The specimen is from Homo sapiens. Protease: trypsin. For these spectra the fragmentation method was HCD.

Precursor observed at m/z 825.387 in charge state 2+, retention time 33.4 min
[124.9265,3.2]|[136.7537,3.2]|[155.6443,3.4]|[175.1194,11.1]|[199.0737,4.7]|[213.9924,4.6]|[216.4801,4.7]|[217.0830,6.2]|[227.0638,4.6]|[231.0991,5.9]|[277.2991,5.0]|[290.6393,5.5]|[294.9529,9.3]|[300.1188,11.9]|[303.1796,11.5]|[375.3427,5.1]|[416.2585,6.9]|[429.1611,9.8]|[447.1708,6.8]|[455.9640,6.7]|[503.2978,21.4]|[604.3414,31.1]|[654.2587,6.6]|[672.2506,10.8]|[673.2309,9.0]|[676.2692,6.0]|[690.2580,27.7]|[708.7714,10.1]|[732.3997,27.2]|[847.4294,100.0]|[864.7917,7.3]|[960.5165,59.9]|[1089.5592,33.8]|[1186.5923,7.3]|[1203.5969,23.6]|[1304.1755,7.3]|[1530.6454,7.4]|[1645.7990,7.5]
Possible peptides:
  DTTENELN(+0.98)QTSLQR [confident]
Explained intensity: 80%
Protein: Baculoviral IAP repeat-containing protein 8 (BIRC8, Q96P09)
Residues: 159-172
Stretches of unproven order: D1-T2, T3-E4
Fragment matches:
y7	847.4294
y8	960.5165
y9	1089.5592
y5	604.3414
b6	690.2580
y6	732.3997
y10	1203.5969
y4	503.2978
b3-H2O	300.1188
y2	303.1796
y1	175.1194
b6-H2O	672.2506
b4-H2O	429.1611
b6-NH3	673.2309
y10-NH3	1186.5923
y3	416.2585
b4	447.1708
b2	217.0830
internal TE	231.0991
b2-H2O	199.0737